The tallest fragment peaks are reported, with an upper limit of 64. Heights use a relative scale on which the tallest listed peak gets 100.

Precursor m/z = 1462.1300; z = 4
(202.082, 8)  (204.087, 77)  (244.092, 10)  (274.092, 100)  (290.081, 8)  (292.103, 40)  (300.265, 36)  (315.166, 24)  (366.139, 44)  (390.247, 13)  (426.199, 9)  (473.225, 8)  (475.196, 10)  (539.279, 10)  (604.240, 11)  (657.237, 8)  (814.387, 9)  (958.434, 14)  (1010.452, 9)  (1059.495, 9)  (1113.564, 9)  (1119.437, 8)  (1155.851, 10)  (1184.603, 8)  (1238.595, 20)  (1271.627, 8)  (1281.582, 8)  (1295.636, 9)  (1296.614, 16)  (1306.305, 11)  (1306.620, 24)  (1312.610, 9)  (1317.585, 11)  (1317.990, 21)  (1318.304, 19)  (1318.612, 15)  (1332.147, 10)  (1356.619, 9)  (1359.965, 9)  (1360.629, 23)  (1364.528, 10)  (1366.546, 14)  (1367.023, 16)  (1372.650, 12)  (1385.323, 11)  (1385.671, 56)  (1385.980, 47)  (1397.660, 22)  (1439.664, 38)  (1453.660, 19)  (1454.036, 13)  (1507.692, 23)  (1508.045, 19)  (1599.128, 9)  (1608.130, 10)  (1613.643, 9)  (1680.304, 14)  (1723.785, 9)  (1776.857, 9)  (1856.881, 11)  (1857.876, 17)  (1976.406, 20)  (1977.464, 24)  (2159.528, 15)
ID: no reliable match

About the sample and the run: The sample was taken from Homo sapiens. Conditions of this sample: strain: Jurkat (CD22BBz CAR clone) co-incubated with NALM6; material: cells; time: 15 min co-incubation; extract: phosphopeptides (TiO2 and Fe-NTA enrichment); fraction: high pH fraction 5. The enzyme used for digestion was trypsin. MS2 spectra: HCD, acquired on Q Exactive HF-X.